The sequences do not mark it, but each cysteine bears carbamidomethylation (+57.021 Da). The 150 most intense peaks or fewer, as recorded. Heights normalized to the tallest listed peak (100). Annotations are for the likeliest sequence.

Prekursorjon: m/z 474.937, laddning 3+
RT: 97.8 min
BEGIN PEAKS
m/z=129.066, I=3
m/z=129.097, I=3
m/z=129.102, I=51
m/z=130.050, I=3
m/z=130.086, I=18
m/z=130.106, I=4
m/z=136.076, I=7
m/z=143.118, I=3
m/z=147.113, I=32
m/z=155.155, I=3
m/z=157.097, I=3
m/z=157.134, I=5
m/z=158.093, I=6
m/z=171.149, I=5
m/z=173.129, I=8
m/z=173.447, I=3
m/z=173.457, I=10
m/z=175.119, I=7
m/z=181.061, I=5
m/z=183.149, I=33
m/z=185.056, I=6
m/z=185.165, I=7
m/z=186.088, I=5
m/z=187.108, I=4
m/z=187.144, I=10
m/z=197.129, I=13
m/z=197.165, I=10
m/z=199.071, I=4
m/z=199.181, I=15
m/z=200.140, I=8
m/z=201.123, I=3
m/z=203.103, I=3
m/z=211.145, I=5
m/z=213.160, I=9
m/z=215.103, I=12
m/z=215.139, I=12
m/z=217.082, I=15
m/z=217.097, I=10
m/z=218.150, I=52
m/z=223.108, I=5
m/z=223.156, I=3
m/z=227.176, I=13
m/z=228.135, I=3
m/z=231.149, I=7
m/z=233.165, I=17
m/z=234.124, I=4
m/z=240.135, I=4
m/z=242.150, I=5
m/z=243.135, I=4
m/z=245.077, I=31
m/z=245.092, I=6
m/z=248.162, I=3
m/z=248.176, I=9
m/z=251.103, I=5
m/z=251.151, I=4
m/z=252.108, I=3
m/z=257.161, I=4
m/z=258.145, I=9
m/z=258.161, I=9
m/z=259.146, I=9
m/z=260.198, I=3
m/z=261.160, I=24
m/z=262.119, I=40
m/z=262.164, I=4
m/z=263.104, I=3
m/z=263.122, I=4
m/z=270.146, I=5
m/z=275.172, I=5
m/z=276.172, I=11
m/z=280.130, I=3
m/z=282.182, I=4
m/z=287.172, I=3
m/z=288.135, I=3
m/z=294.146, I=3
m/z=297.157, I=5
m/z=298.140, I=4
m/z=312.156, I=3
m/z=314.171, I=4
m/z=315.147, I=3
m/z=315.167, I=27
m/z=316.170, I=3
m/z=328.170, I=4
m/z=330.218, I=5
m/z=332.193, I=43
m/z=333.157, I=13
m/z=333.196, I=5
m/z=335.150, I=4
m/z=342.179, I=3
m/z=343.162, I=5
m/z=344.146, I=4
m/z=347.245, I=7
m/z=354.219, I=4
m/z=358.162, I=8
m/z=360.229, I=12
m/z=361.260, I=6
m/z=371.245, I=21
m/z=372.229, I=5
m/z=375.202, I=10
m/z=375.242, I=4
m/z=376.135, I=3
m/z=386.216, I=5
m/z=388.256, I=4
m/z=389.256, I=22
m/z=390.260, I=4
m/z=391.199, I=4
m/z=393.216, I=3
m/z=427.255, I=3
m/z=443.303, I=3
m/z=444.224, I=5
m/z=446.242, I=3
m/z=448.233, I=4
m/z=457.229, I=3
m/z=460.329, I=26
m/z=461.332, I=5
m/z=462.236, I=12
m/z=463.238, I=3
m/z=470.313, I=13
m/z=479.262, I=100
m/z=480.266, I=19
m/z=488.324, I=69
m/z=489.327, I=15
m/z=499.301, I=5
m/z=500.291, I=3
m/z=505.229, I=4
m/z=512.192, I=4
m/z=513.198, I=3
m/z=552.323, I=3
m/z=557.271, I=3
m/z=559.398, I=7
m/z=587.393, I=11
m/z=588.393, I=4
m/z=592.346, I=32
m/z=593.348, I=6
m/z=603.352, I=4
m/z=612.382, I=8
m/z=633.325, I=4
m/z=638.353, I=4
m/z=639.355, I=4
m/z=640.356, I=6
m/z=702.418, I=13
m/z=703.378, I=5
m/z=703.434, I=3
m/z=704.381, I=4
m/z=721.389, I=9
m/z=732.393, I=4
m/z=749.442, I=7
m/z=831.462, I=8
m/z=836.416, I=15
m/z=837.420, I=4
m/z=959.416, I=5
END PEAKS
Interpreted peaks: 129.102: y1-H2O; 130.086: y1-NH3; 130.106: y1-H2O+i; 147.113: y1; 158.093: int. NA-CO; 185.165: int. LV-CO; 186.088: int. NA; 187.108: int. VD-CO; 200.140: y2-H2O; 201.123: y2-NH3; 213.160: int. LV; 215.103: int. VD; 215.139: int. EI-CO; 217.082: int. DE-CO; 218.150: y2; 233.165: int. FL-CO; 234.124: int. FN-CO; 240.135: y4^2; 243.135: int. EI; 245.077: int. DE; 248.176: a2; 258.161: b2-H2O; 259.146: b2-NH3; 261.160: int. FL; 262.119: int. FN; 262.164: int. FL+i; 263.122: int. FN+i; 276.172: b2; 314.171: int. VVD; 315.167: y3-NH3; 316.170: y3-NH3+i; 332.193: y3; 333.157: int. FNA; 333.196: y3+i; 344.146: int. VDE; 358.162: int. DEI; 360.229: int. FLV; 361.260: a3; 371.245: b3-H2O; 372.229: b3-NH3; 375.202: int. IFN; 389.256: b3; 390.260: b3+i; 427.255: int. LVVD; 446.242: int. IFNA; 457.229: int. VDEI; 460.329: a4; 461.332: a4+i; 462.236: y4-NH3; 463.238: y4-NH3+i; 470.313: b4-H2O; 479.262: y4; 480.266: y4+i; 488.324: b4; 489.327: b4+i; 505.229: int. DEIF; 559.398: a5; 587.393: b5; 588.393: b5+i; 592.346: y5; 593.348: y5+i; 702.418: b6; 703.378: y6-H2O; 704.381: y6-H2O+i; 721.389: y6; 831.462: b7; 836.416: y7; 837.420: y7+i
Best candidate: KFLVVDEIFNAK
Est. probability: 0.99
Other possibilities: none
PTMs: none; Theoretical neutral mass: 1421.7919 Da; Share of listed intensity explained: 70%; Bond coverage: 10 of 11; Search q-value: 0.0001; From protein: Autotransporter beta-domain protein (HMPREF0397_1159, D5RD74); Species: Fusobacterium nucleatum

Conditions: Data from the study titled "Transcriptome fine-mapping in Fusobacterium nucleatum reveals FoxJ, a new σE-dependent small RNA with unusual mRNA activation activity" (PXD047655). This sample is of Fusobacterium nucleatum subsp. nucleatum ATCC 23726 origin. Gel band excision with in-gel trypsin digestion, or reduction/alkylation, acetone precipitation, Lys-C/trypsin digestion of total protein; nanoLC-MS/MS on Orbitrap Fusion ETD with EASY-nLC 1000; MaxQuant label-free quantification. Conditions of this sample: strain: ATCC 23726; material: cells; genome: NZ_CP028109.1. The proteins had been digested by trypsin. Fragmentation: HCD; instrument: Orbitrap Fusion.